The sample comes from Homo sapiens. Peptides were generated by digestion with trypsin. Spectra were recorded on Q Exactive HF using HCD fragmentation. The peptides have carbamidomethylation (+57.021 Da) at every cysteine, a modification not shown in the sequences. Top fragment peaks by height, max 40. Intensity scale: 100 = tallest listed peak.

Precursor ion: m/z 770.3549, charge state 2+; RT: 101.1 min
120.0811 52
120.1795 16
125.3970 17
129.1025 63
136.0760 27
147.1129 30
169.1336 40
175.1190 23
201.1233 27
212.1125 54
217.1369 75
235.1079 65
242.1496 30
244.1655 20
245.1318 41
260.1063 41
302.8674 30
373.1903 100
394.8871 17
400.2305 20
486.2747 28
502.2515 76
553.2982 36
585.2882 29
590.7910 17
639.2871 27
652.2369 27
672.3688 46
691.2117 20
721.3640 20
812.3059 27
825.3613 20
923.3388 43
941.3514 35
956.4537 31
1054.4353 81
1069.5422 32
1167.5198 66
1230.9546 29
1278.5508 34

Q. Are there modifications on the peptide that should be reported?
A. Yes, report phosphorylation on T8.

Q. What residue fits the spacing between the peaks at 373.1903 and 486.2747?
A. The difference is 113.0844, which corresponds to leucine or isoleucine (L/I), residue mass 113.0841.

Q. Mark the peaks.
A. 129.10 y1-H2O+, 147.11 y1+, 217.14 a2+, 242.15 QL internal, 245.13 b2+, 260.11 MQ internal, 373.19 b3+, 486.27 b4+, 502.25 y4+, 585.29 y5-H3PO4+, 639.29 y10-H2O++, 721.36 precursor-H3PO4++, 812.31 y6+, 923.34 y7-H2O+, 941.35 y7+, 956.45 y8-H3PO4+, 1054.44 y8+, 1069.54 y9-H3PO4+, 1167.52 y9+, 1278.55 y10-NH3+

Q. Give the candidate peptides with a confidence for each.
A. IMQLLEET[+79.9663]PEEK (secure)

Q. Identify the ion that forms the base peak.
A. Assignment for m/z 373.1903: b3+, i.e. the first 3 residues (IMQ), charge 1+.